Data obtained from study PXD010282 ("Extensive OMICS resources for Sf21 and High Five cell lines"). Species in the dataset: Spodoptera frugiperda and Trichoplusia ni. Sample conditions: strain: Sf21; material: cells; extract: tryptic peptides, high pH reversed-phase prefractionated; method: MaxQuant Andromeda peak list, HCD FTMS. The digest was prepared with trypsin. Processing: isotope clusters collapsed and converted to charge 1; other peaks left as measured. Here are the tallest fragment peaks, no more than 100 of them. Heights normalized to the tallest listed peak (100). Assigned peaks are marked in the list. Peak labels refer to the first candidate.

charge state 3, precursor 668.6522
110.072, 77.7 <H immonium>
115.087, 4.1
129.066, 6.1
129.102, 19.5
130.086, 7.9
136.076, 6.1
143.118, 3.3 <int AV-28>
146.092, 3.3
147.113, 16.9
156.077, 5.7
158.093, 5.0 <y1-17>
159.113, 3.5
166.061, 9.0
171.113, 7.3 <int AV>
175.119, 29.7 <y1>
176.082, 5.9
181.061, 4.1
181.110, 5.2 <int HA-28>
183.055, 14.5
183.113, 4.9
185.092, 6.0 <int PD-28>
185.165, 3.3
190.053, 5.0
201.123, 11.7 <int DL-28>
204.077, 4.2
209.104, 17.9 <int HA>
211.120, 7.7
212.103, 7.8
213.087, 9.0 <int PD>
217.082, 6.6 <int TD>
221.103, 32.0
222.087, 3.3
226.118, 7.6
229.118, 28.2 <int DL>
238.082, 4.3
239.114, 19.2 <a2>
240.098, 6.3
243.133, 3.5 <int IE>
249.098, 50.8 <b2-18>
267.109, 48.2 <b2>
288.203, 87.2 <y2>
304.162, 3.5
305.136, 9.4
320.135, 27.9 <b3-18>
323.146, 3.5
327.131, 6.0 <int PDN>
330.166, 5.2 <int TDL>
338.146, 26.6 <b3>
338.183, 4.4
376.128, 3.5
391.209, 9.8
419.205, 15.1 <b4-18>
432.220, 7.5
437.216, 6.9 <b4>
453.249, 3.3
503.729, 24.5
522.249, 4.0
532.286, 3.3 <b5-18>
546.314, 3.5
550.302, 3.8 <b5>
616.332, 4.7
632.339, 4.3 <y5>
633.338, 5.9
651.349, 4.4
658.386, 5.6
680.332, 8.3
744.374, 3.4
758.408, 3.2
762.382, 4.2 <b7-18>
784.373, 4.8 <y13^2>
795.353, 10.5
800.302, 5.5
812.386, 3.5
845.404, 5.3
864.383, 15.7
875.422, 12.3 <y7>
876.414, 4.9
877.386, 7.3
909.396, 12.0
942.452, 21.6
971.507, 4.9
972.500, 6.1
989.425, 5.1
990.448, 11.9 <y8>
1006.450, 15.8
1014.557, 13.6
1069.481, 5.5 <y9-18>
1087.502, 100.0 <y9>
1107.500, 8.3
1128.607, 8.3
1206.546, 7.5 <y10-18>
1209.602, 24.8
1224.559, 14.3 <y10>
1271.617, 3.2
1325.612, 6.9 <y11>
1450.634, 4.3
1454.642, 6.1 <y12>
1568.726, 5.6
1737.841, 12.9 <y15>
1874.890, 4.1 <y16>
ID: EHAVIETHPDNEQTDLR
Confidence: secure
PTMs: none; Chemical formula: C83H130N26O32; Theoretical neutral mass: 2002.9344 Da; Error: +0.2 ppm; Precursor neutral mass: 2002.935 Da